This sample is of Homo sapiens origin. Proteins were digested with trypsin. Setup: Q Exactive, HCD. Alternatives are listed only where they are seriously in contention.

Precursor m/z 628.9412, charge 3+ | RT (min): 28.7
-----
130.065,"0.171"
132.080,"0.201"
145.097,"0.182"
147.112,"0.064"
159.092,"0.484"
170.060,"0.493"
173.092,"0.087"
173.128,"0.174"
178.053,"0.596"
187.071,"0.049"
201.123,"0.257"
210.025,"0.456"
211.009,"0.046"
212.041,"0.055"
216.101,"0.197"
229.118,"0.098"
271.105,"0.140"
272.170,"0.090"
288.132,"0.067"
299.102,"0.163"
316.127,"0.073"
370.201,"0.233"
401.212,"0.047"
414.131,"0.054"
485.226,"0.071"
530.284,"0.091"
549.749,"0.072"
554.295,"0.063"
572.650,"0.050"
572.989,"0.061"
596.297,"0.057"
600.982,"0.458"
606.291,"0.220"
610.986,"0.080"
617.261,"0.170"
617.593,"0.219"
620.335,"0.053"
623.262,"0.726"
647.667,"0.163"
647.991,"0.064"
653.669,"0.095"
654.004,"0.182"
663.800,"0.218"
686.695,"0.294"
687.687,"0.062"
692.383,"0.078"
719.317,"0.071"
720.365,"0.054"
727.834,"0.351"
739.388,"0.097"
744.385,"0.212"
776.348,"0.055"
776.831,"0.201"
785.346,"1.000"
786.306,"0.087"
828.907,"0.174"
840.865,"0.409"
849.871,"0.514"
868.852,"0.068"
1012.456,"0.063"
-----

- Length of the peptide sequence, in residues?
  15 residues long.

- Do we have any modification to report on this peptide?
  No, nothing to report.

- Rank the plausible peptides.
  WEDQDIEDDHRNQGK
Confidence in the match: 0.99
Alternatives: none in contention

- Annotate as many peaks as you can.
    147.11 y1
  159.09 imm. W
  201.12 int DI-CO
  229.12 int DI
  288.13 a2
  316.13 b2
  370.20 y6(2+)
  485.23 y8(2+)
  549.75 y9(2+)
  606.29 y10(2+)
  623.26 precursor-NH3(3+)
  663.80 y11(2+)
  719.32 y12-NH3(2+)
  727.83 y12(2+)
  739.39 y6
  776.35 y13-H2O(2+)
  776.83 y13-NH3(2+)
  785.35 y13(2+)
  840.87 y14-H2O(2+)
  849.87 y14(2+)